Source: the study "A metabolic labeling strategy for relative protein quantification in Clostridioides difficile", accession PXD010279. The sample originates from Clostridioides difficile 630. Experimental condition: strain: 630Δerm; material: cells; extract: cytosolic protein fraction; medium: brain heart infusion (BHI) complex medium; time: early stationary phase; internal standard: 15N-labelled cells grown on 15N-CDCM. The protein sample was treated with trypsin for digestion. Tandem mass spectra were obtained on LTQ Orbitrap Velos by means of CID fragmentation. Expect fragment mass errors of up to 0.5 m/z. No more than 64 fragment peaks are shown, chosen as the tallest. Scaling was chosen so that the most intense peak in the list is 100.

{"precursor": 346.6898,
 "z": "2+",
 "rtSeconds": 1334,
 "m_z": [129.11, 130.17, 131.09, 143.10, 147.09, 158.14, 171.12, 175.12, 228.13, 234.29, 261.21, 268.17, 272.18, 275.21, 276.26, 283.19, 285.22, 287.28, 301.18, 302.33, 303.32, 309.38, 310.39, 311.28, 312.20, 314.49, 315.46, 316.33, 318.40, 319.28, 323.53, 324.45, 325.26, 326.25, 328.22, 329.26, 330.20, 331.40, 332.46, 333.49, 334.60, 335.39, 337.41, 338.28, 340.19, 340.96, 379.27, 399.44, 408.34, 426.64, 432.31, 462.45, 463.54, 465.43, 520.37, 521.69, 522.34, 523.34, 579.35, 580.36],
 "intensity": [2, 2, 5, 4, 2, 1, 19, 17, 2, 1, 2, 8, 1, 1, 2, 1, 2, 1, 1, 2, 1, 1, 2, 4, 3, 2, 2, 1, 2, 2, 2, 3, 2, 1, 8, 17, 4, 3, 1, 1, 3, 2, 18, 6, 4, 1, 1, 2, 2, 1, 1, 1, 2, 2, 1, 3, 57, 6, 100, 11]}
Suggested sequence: IGGGFGGK (very strong)
Chemical formula: C31H49N9O9 | Theoretical neutral mass: 691.3653 Da | Precursor mass error: -0.4 ppm | Matched intensity: 61% | Precursor neutral mass: 691.365 Da | Stretches of unproven order: G4-F5, G6-K8
Peak annotations:
261.21  y3
465.43  y5
522.34  y6
579.35  y7
171.12  b2
129.11  y1-H2O
143.10  a2
337.41  prec-H2O++
523.34  y6 13C
580.36  y7 13C